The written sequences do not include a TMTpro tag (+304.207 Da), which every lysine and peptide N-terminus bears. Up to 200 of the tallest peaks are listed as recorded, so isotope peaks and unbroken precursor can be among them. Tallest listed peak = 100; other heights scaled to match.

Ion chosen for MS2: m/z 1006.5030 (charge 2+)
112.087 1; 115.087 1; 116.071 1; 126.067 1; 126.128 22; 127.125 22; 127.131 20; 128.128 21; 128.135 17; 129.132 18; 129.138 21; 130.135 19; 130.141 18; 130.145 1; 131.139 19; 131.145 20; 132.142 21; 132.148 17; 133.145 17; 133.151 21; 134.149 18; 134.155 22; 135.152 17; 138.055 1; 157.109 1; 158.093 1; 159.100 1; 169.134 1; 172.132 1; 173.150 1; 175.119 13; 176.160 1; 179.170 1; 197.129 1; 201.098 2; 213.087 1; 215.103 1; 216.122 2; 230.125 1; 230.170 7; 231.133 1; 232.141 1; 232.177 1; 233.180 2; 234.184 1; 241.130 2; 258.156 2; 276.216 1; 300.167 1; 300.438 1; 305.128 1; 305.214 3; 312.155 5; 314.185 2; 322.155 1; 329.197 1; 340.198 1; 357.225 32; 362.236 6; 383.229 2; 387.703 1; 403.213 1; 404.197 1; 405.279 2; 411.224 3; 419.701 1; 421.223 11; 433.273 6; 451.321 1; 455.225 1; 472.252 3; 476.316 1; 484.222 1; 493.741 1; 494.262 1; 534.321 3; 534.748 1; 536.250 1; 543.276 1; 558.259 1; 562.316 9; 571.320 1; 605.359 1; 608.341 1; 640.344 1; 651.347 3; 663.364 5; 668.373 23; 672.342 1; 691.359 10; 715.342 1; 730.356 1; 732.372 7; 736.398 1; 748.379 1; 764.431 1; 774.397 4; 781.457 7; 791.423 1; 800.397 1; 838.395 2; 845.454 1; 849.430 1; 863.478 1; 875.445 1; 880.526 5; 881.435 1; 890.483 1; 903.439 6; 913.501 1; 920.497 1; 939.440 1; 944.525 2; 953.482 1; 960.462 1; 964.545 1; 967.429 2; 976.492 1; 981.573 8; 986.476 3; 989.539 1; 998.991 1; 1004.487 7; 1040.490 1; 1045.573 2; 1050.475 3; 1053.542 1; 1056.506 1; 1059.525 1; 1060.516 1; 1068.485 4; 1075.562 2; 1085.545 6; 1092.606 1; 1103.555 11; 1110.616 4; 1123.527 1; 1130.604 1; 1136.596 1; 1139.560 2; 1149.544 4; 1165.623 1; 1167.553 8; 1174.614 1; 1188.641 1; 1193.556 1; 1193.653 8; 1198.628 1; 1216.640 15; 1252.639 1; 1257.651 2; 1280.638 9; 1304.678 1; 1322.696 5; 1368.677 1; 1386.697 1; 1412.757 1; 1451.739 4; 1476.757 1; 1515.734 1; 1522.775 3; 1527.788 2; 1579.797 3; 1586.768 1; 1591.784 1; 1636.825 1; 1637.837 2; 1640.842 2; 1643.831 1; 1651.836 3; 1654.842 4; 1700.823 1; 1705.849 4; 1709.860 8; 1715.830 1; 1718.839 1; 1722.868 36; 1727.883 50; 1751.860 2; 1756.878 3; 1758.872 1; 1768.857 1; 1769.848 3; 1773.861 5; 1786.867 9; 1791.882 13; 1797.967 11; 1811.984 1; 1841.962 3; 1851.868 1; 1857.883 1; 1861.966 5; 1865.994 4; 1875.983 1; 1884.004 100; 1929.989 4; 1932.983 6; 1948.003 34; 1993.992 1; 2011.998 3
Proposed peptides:
- GAEEM[Oxidation]ETVIPVDVM[Oxidation]R: high, 99%
PTMs: oxidation on M5 and oxidation on M14
Formula: C78[13C]7H143N19[15N]2O30S2
Calculated mass: 2010.9927 Da
Share of listed intensity explained: 59%
Cleavages seen: 13 of 14
Protein: Parkinson disease protein 7 (PARK7, Q99497)
Protein positions: 13-27
Precursor neutral mass: 2010.991 Da
Fragment assignments: y1 at 175.12 | y2 at 322.16 | y3 at 421.22 | y4 at 536.25 | y6 at 732.37 | y7 at 845.45 | y8 at 944.53 | y9 at 1045.57 | y10 at 1174.61 | b1 at 362.24 | b2 at 433.27 | b3 at 562.32 | b4 at 691.36 | b5 at 838.40 | b6 at 967.43 | b7 at 1068.49 | b8 at 1167.55 | b9 at 1280.64 | b11 at 1476.76 | b12 at 1591.78 | y1-H2O at 157.11 | y1-NH3 at 158.09 | y2-CH4SO at 258.16 | y2-NH3 at 305.13 | y3-CH4SO at 357.23 | y3-H2O at 403.21 | y3-NH3 at 404.20 | y4-CH4SO at 472.25 | y5-CH4SO at 571.32 | y6-CH4SO at 668.37 | y6-NH3 at 715.34 | y7-CH4SO at 781.46 | y8-CH4SO at 880.53 | y9-CH4SO at 981.57 | y10-CH4SO at 1110.62 | y11-CH4SO at 1257.65 | y12-CH4SO at 1386.70 | y13-CH4SO at 1515.73 | y14-CH4SO at 1586.77 | b5-CH4SO at 774.40 | b6-CH4SO at 903.44 | b7-CH4SO at 1004.49 | b7-H2O at 1050.48 | b8-CH4SO at 1103.56 | b8-H2O at 1149.54 | b9-CH4SO at 1216.64 | b11-CH4SO at 1412.76 | b12-CH4SO at 1527.79 | a2 at 405.28 | a3 at 534.32 | a4 at 663.36 | a6 at 939.44 | a7 at 1040.49 | a8 at 1139.56 | a9 at 1252.64 | precursor at 2012.00 | imm. R-NH3 at 112.09 | tag ion at 305.21 | reporter ion at 126.13 | reporter ion at 127.13 | reporter ion at 127.13 | reporter ion at 128.13 | reporter ion at 128.14 | reporter ion at 129.13 | reporter ion at 129.14 | reporter ion at 130.14 | reporter ion at 130.14 | reporter ion at 130.15 | reporter ion at 131.14 | reporter ion at 131.15 | reporter ion at 132.14 | reporter ion at 132.15 | reporter ion at 133.15 | reporter ion at 133.15 | reporter ion at 134.15 | reporter ion at 134.16 | reporter ion at 135.15

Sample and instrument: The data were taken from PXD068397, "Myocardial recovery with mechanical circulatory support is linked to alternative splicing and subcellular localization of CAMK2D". organism=Homo sapiens. The peptides come from proteins digested with trypsin. What were the spectra measured on? Q Exactive HF-X. Peaks come from MaxQuant's processed lists, in which most multiply charged fragments are given as 1+.